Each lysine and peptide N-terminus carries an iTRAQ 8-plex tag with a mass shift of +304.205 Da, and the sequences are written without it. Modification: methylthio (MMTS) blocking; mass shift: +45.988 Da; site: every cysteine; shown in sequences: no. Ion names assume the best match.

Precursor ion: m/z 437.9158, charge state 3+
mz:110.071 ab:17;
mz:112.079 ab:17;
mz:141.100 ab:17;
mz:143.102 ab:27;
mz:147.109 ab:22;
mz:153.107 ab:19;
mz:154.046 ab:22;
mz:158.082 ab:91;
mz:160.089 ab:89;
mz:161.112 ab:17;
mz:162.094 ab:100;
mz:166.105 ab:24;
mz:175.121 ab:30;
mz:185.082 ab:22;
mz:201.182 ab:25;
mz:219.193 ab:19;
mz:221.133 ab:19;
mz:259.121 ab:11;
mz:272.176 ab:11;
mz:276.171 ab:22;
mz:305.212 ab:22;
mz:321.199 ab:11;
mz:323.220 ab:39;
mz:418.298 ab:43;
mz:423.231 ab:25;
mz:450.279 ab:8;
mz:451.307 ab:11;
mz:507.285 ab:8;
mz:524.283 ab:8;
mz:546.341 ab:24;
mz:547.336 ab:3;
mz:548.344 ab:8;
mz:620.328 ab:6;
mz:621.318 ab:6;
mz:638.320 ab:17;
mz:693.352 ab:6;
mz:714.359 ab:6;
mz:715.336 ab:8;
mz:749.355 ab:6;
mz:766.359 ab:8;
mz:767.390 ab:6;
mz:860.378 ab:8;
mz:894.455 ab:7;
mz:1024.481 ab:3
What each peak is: 175.121 is y1 +R, 276.171 is y2 +T, 423.231 is y3 +F, 524.283 is y4 +T, 638.320 is y5 +N, 894.455 is y7 +QQ, 418.298 is b1 +I, 749.355 is y6-NH3, 305.212 is tag ion
Ranking:
#1 IQQNTFTR (prob. 99%)
Mods: only the fixed ones; Molecular formula: C50[13C]7H94N17[15N]O17; Calculated monoisotopic mass: 1310.7250 Da; Intensity explained: 20%; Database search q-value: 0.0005; Measured neutral mass: 1310.726 Da; Order not fixed by the main ion series: none

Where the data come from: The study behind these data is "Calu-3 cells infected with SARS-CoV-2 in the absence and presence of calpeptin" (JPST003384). The origin of the sample is Homo sapiens. Sample details: strain: Calu-3; material: cells. Proteolysis: trypsin. The spectra were recorded on TripleTOF 5600.